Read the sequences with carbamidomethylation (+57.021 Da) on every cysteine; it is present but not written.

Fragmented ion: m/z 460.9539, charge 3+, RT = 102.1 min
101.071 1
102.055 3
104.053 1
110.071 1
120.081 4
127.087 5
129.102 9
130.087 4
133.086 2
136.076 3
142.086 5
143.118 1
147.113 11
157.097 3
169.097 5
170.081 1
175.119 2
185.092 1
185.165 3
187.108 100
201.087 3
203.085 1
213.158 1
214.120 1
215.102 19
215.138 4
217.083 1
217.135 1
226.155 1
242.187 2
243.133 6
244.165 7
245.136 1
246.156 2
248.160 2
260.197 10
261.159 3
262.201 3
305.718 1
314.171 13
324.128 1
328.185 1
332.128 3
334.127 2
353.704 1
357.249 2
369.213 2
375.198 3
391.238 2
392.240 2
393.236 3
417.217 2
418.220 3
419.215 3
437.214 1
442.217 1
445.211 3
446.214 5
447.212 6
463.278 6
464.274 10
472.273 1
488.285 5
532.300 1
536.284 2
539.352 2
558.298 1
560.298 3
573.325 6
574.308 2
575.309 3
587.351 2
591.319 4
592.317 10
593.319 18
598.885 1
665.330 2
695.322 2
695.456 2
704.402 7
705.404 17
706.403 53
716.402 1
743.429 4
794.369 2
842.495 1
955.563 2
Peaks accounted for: Imm-E = 102.055; y1-H2O = 129.102; y1-NH3 = 130.087; y1 = 147.113; a2 = 157.097; b2 = 185.092; y2-H2O = 226.155; y2 = 244.165; y3 = 357.249; b5 = 539.352; y5 = 573.325; y11 2+ = 598.885; y7 = 743.429; y8 = 842.495
Ranked matches:
1. SPIKIVGLSELPK - 90%
Modified residues: none; Calculated monoisotopic mass: 1379.8388 Da; Precursor error: +0.8 ppm; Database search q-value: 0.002; Neutral mass: 1379.840 Da; Order not fixed by the main ion series: S1-P2, I3-I5, G7-L8, S9-E10
Probably co-isolated: DVLEAMIK [z=2] - b2 = 215.102; y2 = 260.197; b3 = 328.185; y3 = 391.238; y5 = 591.319; y6 = 704.402

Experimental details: The biological source of the sample is Saccharomyces cerevisiae. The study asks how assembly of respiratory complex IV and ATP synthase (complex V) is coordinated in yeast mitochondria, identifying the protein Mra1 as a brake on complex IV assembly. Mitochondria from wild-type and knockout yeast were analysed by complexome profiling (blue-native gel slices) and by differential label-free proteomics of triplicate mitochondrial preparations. Sample conditions: material: mitochondria. The digest was prepared with trypsin. The mass spectrometer was Orbitrap Exploris 480.